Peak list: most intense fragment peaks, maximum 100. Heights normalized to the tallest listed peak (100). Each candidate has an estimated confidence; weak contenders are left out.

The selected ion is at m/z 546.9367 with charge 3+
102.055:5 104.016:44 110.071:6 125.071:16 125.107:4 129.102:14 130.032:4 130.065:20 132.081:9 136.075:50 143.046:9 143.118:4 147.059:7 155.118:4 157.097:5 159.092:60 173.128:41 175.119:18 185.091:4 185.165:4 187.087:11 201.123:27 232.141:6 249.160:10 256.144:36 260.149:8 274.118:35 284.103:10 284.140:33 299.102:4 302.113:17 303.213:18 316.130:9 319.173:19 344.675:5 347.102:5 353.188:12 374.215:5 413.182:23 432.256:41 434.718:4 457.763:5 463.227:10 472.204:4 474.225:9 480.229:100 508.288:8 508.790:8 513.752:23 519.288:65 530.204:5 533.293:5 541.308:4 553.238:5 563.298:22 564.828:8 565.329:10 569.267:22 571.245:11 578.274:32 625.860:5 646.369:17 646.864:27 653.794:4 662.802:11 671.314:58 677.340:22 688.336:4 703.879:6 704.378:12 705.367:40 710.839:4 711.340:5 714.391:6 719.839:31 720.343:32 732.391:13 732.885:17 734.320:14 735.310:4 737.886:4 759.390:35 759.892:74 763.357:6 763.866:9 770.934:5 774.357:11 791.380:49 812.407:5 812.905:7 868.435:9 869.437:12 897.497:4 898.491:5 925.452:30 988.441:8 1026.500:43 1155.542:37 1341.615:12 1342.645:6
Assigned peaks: 175.119 = y1 | 303.213 = y2 | 432.256 = y3 | 519.288 = y4 | 260.149 = y4^2+ | 705.367 = y5 | 353.188 = y5^2+ | 868.435 = y6 | 434.718 = y6^2+ | 925.452 = y7 | 463.227 = y7^2+ | 1026.500 = y8 | 513.752 = y8^2+ | 1155.542 = y9 | 578.274 = y9^2+ | 1341.615 = y10 | 671.314 = y10^2+ | 719.839 = y11^2+ | 480.229 = y11^3+ | 763.357 = y12^2+ | 201.123 = b2 | 688.336 = y5-NH3 | 344.675 = y5-NH3^2+ | 569.267 = y9-H2O^2+ | 662.802 = y10-NH3^2+ | 710.839 = y11-H2O^2+ | 173.128 = a2 | 157.097 = int(SP-CO) | 185.091 = int(SP) | 256.144 = int(PW-CO) | 274.118 = int(WS) | 284.140 = int(PW) | 316.130 = int(WE) | 413.182 = int(PWE) | 102.055 = imm. E | 136.075 = imm. Y | 159.092 = imm. W | 711.340 = y11-H2O^2+ 13C | 720.343 = y11^2+ 13C
Proposed peptide: LSPWETGYWSEKR - 0.99
PTMs: none
Formula: C76H107N19O22
Explained intensity: 58%
Bond coverage: 12 of 12
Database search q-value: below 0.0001
Organism: Akkermansia muciniphila
Neutral mass: 1637.788 Da

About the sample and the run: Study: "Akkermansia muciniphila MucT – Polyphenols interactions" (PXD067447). The specimen is from Akkermansia muciniphila ATCC BAA-835. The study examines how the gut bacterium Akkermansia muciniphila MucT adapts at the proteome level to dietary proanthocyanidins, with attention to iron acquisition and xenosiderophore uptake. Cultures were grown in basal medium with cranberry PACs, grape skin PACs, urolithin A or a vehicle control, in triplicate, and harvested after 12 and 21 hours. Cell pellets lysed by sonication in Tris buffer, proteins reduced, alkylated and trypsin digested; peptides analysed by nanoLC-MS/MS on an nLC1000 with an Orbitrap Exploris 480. Sample details: strain: MucT (ATCC BAA-835); material: cells; medium: basal medium; treatment: vehicle control; time: 12 h. The proteins were cleaved with trypsin. For these measurements the instrument was Orbitrap Exploris 480 and fragmentation was done by HCD.